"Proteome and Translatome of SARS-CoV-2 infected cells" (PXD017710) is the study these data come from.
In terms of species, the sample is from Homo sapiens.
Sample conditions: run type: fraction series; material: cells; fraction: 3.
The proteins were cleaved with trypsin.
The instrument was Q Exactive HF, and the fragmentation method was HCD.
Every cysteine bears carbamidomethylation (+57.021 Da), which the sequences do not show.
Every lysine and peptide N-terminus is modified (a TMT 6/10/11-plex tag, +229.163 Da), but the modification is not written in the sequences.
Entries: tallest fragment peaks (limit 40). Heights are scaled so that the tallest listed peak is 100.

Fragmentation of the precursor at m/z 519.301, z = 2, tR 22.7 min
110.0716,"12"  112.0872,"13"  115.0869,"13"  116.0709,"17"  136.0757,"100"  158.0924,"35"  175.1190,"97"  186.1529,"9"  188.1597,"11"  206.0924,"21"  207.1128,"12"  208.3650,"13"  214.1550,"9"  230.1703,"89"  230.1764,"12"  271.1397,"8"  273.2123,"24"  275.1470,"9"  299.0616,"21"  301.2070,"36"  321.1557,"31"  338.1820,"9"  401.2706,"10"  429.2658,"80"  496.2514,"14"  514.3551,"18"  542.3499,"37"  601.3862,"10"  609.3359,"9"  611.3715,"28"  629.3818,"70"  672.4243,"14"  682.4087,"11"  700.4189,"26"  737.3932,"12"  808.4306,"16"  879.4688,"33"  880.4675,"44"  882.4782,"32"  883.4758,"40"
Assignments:
- 112.0872: imm. R-NH3
- 136.0757: imm. Y
- 158.0924: y1-NH3
- 175.1190: y1
- 230.1703: whole tag
- 273.2123: a1
- 301.2070: b1
- 321.1557: y2-NH3
- 338.1820: y2
- 401.2706: a2
- 429.2658: b2
- 496.2514: y4
- 514.3551: a3
- 542.3499: b3
- 601.3862: a4
- 609.3359: y5
- 611.3715: b4-H2O
- 629.3818: b4
- 672.4243: a5
- 682.4087: b5-H2O
- 700.4189: b5
- 737.3932: y6
Proposed sequence: AQISAYR
Probability: 90%
Lower-ranked matches: AQITGYR (confidence 5%)
Formula: C43[13C]4H77N12[15N]O13
Calculated mass: 1036.5868 Da
Intensity explained: 70%
Bonds covered: 6 of 6
Source protein: Caspase-8 (CASP8, Q14790)
Protein positions: 96-102
Species: Homo sapiens